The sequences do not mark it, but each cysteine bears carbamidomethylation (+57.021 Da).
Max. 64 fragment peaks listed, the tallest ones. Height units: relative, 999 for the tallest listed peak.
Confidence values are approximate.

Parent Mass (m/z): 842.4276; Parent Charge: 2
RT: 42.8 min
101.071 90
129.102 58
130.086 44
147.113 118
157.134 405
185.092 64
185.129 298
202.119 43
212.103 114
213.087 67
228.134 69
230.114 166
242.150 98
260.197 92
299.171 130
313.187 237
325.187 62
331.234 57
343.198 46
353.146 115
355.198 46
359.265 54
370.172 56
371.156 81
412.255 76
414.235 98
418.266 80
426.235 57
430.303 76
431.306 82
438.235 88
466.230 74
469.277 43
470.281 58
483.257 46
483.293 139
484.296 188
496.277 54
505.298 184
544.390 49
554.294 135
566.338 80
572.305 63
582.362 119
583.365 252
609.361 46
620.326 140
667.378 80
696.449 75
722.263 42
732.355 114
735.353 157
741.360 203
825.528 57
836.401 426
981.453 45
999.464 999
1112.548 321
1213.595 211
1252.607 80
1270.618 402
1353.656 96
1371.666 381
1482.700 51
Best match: ALQTGTIYTDDSSAIK
Assignment confidence: almost certain, 99%
Molecular formula: C72H118N18O28
Explained intensity: 71%
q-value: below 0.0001
Species: Sulfurospirillum multivorans
Neutral mass: 1682.841 Da
Stretches of unproven order: A1-L2
Peak labels: immonium Q (101.071), y1-H2O (129.102), y1-NH3 (130.086), y1 (147.113), a2 (157.134), b2 (185.129), internal QT-CO (202.119), internal QT-H2O (212.103), internal QT (230.114), internal LQ (242.150), y2 (260.197), b3 (313.187), internal LQT-H2O (325.187), y3 (331.234), internal LQT (343.198), b4 (414.235), y4 (418.266), y5 (505.298), b6-H2O (554.294), b6 (572.305), y6 (620.326), b7-H2O (667.378), y7 (735.353), y14-H2O 2+ (741.360), y8 (836.401), y9-H2O (981.453), y9 (999.464), y10 (1112.548), y11 (1213.595), y12-H2O (1252.607), y12 (1270.618), y13-H2O (1353.656), y13 (1371.666), y14-NH3 (1482.700)

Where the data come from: Species listed for the study: Sulfurospirillum multivorans and Sulfurospirillum cavolei NBRC 109482. Conditions of this sample: material: cells; extract: crude extract, short SDS gel cleanup. Protein digestion was performed with trypsin. MS/MS on Orbitrap Fusion, fragmentation by HCD.